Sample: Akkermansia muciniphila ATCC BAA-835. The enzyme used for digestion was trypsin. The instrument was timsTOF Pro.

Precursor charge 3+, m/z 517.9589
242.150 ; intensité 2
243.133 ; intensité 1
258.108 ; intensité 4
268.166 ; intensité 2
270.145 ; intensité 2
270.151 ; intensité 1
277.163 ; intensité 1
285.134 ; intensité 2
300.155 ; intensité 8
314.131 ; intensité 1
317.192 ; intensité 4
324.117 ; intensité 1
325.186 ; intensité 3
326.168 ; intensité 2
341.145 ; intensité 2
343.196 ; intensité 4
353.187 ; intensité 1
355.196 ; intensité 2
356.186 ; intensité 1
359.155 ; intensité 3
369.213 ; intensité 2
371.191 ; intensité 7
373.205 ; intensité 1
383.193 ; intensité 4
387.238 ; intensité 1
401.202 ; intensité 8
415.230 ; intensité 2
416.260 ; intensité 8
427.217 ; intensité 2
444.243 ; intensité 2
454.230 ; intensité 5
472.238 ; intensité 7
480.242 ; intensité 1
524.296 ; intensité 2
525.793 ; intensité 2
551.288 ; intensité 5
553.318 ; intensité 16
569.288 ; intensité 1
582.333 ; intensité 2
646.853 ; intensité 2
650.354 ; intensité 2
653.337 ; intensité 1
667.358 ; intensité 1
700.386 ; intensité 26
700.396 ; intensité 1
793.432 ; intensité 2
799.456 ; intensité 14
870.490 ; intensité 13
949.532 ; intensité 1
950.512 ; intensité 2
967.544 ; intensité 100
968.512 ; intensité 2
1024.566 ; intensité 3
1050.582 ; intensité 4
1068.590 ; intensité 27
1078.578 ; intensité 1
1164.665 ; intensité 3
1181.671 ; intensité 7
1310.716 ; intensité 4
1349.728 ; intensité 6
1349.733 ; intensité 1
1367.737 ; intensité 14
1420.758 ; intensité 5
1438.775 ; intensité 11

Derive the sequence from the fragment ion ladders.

The 3+ precursor at m/z 517.9589 corresponds to a neutral mass of 1550.855 Da.

Series: y; read from: C-terminus; start: water plus a proton (19.018):
y 317.192: +298.174 = a gap, left open
y 416.260: +99.068 = V
y 553.318: +137.058 = H
y 700.386: +147.068 = F
y 799.456: +99.070 = V
y 870.490: +71.034 = A
y 967.544: +97.054 = P
y 1068.590: +101.046 = T
y 1181.671: +113.081 = L/I
y 1310.716: +129.045 = E
y 1367.737: +57.021 = G
y 1438.775: +71.038 = A
MH+ minus the last y ion: 113.09 = L/I

b series read N-terminus first; origin at a proton (1.007):
b 242.150: +241.143 = tentatively L/I + Q, order unknown
b 371.191: +129.041 = E

That gives LAGELTPAVFHV[298.174 Da]; these steps do not settle the rest. L stands for leucine or isoleucine, which have the same mass.

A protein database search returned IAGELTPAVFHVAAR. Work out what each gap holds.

The gap of 298.174 is AAR, calculated 298.175.
The whole peptide comes to 1550.857 Da, against 1550.855 measured.

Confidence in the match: high
Peak labels: b3 242.150 | internal EL 243.133 | internal AGE 258.108 | internal PAV 268.166 | internal TPA 270.145 | y5++ 277.163 | internal FH 285.134 | internal GEL 300.155 | y3 317.192 | a4 343.196 | internal TPAV 369.213 | b4 371.191 | internal GELT 401.202 | internal PAVF 415.230 | y4 416.260 | y10-H2O++ 525.793 | y5 553.318 | y11-H2O++ 582.333 | y12-H2O++ 646.853 | y6 700.386 | y7 799.456 | y8 870.490 | y9-NH3 950.512 | y9 967.544 | y10-H2O 1050.582 | y10 1068.590 | y11 1181.671 | y12 1310.716 | y13-H2O 1349.733 | y13 1367.737 | y14-H2O 1420.758 | y14 1438.775